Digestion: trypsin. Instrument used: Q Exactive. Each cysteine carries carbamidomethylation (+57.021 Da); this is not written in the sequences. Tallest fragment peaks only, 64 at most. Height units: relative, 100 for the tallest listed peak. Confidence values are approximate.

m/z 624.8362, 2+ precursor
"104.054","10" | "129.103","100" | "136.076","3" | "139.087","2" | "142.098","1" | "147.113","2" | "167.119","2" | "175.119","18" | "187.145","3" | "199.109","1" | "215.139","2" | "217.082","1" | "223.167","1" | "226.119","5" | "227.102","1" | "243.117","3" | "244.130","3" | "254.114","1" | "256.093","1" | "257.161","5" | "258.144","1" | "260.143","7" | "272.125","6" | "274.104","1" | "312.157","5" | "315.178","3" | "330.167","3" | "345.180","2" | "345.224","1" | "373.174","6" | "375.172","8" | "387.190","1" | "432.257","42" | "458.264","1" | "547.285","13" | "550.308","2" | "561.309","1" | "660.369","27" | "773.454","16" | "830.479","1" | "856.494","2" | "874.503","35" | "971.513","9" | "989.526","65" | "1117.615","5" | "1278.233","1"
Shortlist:
1) MKDTLIDSAVR - 99%
Modified residues: none
Formula: C52H93N15O18S
Calculated monoisotopic mass: 1247.6544 Da
Share of listed intensity explained: 69%
Cleavages seen: 9 of 10
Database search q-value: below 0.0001
Source protein: Adenine phosphoribosyltransferase (apt, A0AA87NUG6)
Location: 1-11
Order not fixed by the main ion series: A9-V10
Peaks accounted for: 104.05 (imm M) | 175.12 (y1) | 187.15 (TL-CO internal) | 215.14 (TL internal) | 217.08 (DT internal) | 243.12 (b2-NH3) | 244.13 (KD internal) | 256.09 (DSA-H2O internal) | 257.16 (y2-NH3) | 258.14 (SAV internal) | 260.14 (b2) | 274.10 (DSA internal) | 312.16 (DTL-H2O internal) | 330.17 (DTL internal) | 345.18 (KDT internal) | 345.22 (y3) | 373.17 (DSAV internal) | 375.17 (b3) | 387.19 (IDSA internal) | 432.26 (y4) | 458.26 (KDTL internal) | 547.29 (y5) | 550.31 (y10-H2O++) | 660.37 (y6) | 773.45 (y7) | 856.49 (y8-H2O) | 874.50 (y8) | 971.51 (y9-H2O) | 989.53 (y9) | 1117.62 (y10)